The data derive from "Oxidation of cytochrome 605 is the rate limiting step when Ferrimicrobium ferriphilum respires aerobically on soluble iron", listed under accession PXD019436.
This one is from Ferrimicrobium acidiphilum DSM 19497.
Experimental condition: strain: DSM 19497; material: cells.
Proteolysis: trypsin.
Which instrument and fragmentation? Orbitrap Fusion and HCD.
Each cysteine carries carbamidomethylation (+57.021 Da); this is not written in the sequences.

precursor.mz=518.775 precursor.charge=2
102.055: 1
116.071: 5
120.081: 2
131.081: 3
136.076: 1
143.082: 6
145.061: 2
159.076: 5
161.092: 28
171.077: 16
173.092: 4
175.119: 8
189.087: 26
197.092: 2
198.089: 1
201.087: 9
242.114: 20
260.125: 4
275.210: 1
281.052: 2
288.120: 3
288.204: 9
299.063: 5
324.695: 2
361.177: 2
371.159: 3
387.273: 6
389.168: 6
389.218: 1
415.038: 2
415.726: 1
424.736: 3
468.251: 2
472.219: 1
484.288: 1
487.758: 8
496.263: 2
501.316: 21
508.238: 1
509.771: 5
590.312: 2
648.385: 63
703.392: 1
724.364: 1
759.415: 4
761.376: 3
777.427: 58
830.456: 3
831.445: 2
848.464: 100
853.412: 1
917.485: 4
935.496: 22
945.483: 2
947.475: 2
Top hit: TSAEFNVLR
Reliability: 99%
Runners-up: nothing close
Elemental formula: C45H73N13O15
Neutral mass: 1035.535 Da
Order taken from the database: none
Labelled peaks:
175.119	y1
288.204	y2
387.273	y3
501.316	y4
648.385	y5
324.695	y5^2
777.427	y6
389.218	y6^2
848.464	y7
424.736	y7^2
935.496	y8
468.251	y8^2
189.087	b2
260.125	b3
389.168	b4
484.288	y4-17
759.415	y6-18
830.456	y7-18
831.445	y7-17
415.726	y7-18^2
917.485	y8-18
171.077	b2-18
242.114	b3-18
371.159	b4-18
161.092	a2
509.771	precursor-18^2
131.081	internal SA-28
159.076	internal SA
173.092	internal AE-28
201.087	internal AE
288.120	internal SAE
102.055	imm. E
120.081	imm. F